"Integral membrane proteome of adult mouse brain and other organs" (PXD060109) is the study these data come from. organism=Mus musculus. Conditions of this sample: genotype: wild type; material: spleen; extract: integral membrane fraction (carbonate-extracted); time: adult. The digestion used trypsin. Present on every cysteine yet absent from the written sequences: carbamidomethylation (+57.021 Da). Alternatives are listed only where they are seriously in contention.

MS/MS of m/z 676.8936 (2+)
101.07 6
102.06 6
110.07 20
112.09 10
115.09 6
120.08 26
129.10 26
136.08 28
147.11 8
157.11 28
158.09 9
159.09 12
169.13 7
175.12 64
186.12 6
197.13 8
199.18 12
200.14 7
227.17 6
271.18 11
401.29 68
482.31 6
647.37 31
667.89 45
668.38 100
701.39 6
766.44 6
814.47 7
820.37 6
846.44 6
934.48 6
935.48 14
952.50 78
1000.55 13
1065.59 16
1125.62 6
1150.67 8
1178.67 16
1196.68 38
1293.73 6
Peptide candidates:
1) RPVWINADILR [confident, 99%]
Elemental formula: C62H101N19O15
Theoretical neutral mass: 1351.7725 Da
Error: +0.1 ppm
Explained intensity: 75%
Cleavages seen: 8 of 10
From protein: Protein FAM151A (Fam151a, Q8QZW3)
Location: 172-182
Protein's organism: Mus musculus
Precursor neutral mass: 1351.773 Da
Residues whose order the peaks leave open: P2-V3, A7-D8
Matched peaks: Imm-R-NH3 at 112.09 | y1-H2O at 157.11 | y1-NH3 at 158.09 | Imm-W at 159.09 | int PV-CO at 169.13 | y1 at 175.12 | int PV at 197.13 | int IL-CO at 199.18 | int IL at 227.17 | y2-NH3 at 271.18 | y3 at 401.29 | precursor-H2O²⁺ at 667.89 | precursor-NH3²⁺ at 668.38 | y6 at 701.39 | b6 at 766.44 | y7 at 814.47 | b8-H2O at 934.48 | b8-NH3 at 935.48 | b8 at 952.50 | y8 at 1000.55 | b9 at 1065.59 | a10 at 1150.67 | b10 at 1178.67 | y10 at 1196.68